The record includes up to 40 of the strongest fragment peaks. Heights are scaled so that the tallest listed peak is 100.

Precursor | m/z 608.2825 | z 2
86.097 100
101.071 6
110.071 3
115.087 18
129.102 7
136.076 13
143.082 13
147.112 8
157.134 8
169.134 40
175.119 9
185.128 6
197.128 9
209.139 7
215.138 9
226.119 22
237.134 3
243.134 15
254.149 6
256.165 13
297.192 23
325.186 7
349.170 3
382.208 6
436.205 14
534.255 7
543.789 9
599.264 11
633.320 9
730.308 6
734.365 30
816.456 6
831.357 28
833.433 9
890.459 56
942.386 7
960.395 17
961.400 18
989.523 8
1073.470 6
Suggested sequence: AAIETMYSSDK (0.99)
Formula: C51H82N12O20S | Calculated monoisotopic mass: 1214.5489 Da | Residues whose order the peaks leave open: S9-D10
Peak assignments:
86.097 100 imm. L/I
101.071 6 unknown
110.071 3 unknown
115.087 18 a2
129.102 7 y1-18
136.076 13 imm. Y
143.082 13 b2
147.112 8 y1
157.134 8 AI-28 internal
169.134 40 unknown
175.119 9 unknown
185.128 6 AI internal
197.128 9 unknown
209.139 7 unknown
215.138 9 IE-28 internal
226.119 22 unknown
237.134 3 unknown
243.134 15 IE internal
254.149 6 unknown
256.165 13 b3
297.192 23 unknown
325.186 7 unknown
349.170 3 y3
382.208 6 unknown
436.205 14 y4
534.255 7 unknown
543.789 9 unknown
599.264 11 y5
633.320 9 unknown
730.308 6 y6
734.365 30 unknown
816.456 6 unknown
831.357 28 y7
833.433 9 unknown
890.459 56 unknown
942.386 7 y8-18
960.395 17 y8
961.400 18 y8 13C
989.523 8 unknown
1073.470 6 y9
Likely also present: AGPVGVTVETER [z=2] - y1 175.12, b3 226.12, b4 325.19, b5 382.21, y5 633.32, y6 734.37, y7 833.43, y8 890.46, y9 989.52

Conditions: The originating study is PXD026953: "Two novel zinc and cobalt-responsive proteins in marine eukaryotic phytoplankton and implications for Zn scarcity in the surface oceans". Sample conditions: organism: Thalassiosira pseudonana; strain: CCMP1335; material: whole cells; treatment: zinc added (no cobalt); time: log phase; medium: EDTA-buffered trace metal seawater medium. Enzyme used for proteolysis: trypsin. The experiment used Q Exactive as its mass spectrometer.